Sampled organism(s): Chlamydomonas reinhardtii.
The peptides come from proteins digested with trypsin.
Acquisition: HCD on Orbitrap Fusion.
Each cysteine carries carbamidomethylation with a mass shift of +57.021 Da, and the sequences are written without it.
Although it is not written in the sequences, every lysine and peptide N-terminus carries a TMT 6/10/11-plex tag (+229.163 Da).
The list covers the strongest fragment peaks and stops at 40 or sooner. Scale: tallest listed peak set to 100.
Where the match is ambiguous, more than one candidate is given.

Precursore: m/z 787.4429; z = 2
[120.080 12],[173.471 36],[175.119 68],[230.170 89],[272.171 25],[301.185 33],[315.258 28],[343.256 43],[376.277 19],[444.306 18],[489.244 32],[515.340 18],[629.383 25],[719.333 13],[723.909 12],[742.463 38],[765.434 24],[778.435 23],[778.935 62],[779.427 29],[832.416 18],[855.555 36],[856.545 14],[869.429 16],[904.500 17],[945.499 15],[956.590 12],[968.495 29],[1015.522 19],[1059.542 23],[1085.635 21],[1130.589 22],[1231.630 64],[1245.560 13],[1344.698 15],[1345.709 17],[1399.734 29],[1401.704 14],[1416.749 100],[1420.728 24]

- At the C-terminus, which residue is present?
  It is arginine (R).

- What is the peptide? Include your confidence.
  LTANLITEAGADR 99%

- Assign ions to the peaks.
  175.119 → y1
230.170 → intact tag
315.258 → a1
343.256 → b1
444.306 → b2
489.244 → y5
515.340 → b3
629.383 → b4
719.333 → y7
742.463 → b5
778.435 → p-H2O(2+)
778.935 → p-NH3(2+)
832.416 → y8
855.555 → b6
945.499 → y9
956.590 → b7
1059.542 → y10
1085.635 → b8
1130.589 → y11
1231.630 → y12